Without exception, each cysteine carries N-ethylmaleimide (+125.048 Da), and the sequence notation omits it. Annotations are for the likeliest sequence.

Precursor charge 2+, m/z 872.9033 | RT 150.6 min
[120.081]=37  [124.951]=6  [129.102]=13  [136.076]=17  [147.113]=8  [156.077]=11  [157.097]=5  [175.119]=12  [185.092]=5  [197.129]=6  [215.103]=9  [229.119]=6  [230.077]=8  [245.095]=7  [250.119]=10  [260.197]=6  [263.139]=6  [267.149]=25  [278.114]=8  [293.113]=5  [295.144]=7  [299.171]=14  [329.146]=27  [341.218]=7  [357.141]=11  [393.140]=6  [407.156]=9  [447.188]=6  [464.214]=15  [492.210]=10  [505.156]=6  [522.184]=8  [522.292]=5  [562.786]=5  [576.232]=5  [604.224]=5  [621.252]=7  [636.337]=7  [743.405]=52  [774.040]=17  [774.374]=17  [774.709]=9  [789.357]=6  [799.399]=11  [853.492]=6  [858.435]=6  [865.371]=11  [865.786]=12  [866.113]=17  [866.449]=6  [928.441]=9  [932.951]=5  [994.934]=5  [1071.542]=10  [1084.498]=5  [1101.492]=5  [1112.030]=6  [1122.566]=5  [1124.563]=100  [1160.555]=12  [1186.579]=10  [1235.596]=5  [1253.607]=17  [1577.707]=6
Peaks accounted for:
- y1, 147.11
- y2, 260.20
- y4, 522.29
- y5, 636.34
- y6, 799.40
- y7, 928.44
- y9, 1124.56
- y9 2+, 562.79
- y10, 1253.61
- b2, 215.10
- b3, 329.15
- b4, 492.21
- b5, 621.25
- y1-H2O, 129.10
- y10-H2O, 1235.60
- b5-NH3, 604.22
- a4, 464.21
- int(DNY), 393.14
- int(NYE), 407.16
- int(DNYE), 522.18
- immonium F, 120.08
- immonium Y, 136.08
Leading candidate: VDNYEPVEYNFDIK [confident]
Modified residues: none; Chemical formula: C80H113N17O27; Theoretical neutral mass: 1743.7992 Da; Error: -4.1 ppm; Share of listed intensity explained: 45%; Stretches of unproven order: V1-D2, P6-V7, F11-D12

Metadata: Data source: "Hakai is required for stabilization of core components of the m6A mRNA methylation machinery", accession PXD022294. The material is from Drosophila melanogaster. S2R+ cells depleted by dsRNA over 6 days, MG132 for 6 h before RIPA lysis; SILAC heavy/light lysates mixed 1:1, in-gel trypsin digestion, C18 StageTips; LC-MS/MS on Q Exactive Plus, MaxQuant quantification. Proteolytic enzyme: trypsin. Spectra were acquired by HCD fragmentation; the instrument was Q Exactive Plus.